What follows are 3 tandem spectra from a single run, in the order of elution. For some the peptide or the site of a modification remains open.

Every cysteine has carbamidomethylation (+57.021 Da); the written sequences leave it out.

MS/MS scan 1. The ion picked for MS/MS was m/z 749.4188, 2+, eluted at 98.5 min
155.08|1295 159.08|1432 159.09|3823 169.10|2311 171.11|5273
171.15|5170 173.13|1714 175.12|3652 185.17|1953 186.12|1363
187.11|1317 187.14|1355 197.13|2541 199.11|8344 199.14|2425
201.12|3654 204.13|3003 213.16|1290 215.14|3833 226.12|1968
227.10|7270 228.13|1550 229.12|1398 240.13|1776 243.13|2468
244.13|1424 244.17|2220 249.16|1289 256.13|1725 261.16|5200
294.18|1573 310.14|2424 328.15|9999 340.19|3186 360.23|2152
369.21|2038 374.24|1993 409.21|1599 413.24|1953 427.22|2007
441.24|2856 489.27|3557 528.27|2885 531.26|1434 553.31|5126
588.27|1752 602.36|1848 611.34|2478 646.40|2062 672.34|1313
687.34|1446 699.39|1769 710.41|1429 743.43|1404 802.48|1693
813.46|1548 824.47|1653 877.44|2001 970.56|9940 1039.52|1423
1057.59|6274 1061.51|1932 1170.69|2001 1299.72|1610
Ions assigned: nothing assigned
Peptide: unassigned

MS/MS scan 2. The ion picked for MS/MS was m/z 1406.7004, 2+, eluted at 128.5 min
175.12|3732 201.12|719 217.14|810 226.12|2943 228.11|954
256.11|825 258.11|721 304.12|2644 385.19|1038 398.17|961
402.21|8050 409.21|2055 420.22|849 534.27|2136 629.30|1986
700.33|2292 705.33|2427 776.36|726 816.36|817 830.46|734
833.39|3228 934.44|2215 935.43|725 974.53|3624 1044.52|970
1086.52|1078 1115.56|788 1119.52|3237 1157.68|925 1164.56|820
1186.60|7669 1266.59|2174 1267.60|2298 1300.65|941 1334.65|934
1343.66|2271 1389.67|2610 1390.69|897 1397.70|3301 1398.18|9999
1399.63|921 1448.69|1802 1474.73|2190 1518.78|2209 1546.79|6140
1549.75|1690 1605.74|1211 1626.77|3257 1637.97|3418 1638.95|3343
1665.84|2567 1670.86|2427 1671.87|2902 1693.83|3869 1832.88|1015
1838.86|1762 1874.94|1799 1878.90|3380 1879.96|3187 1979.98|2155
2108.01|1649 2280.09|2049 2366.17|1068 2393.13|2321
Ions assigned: 201.12: y2-NH3+, 226.12: b3+, 402.21: y3-H2O+, 420.22: y3+, 534.27: y4+, 705.33: y6+, 776.36: y7+, 816.36: y8-NH3+, 833.39: y8+, 934.44: y9+, 974.53: b9+, 1119.52: y11+, 1186.60: b11+, 1266.59: y12+, 1267.60: y12+ iso1, 1300.65: b12+, 1398.18: precursor-NH3++, 1518.78: a14+, 1546.79: b14+, 1626.77: y15+, 1693.83: b15+, 1838.86: y17+, 1979.98: b18+, 2108.01: b20+, 2393.13: b23+
Peptide: AGPFGQLFRPDNFVFGQTGAGNNW(+15.99)AK
Conf.: 40%

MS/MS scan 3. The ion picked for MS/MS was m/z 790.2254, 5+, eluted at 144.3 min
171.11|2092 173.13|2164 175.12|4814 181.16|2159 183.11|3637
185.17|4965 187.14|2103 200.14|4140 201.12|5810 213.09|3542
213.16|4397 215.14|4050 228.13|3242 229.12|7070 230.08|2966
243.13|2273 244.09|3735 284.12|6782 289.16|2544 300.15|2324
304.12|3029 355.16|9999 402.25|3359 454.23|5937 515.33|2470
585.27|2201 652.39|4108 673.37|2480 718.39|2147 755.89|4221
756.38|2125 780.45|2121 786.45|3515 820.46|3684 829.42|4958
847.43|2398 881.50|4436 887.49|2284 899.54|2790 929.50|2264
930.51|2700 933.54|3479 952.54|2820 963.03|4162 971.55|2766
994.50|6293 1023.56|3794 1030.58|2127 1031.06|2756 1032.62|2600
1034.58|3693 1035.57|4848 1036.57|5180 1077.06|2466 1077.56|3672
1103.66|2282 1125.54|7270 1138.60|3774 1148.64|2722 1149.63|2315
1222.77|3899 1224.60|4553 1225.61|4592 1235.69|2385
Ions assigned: 175.12: y1+, 200.14: a2+, 228.13: b2+, 289.16: y2+, 300.15: internal EVA, 402.25: y3+, 515.33: y4+, 652.39: y5+, 755.89: y14++, 780.45: y6+, 786.45: b14++, 829.42: y15++, 881.50: y7+, 952.54: y8+, 963.03: b18-NH3++, 971.55: b18++, 1023.56: y9+, 1036.57: b19-NH3++, 1138.60: y10+
Peptide: QVAGTLKLELAQYREVAAFAQFGSDLDAATQHLLNR isolated at M+2
Conf.: 85%
Chemical formula: C175H278N50O54 | Explained intensity: 30%

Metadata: Protease for the digest: trypsin. Instrument | Q Exactive.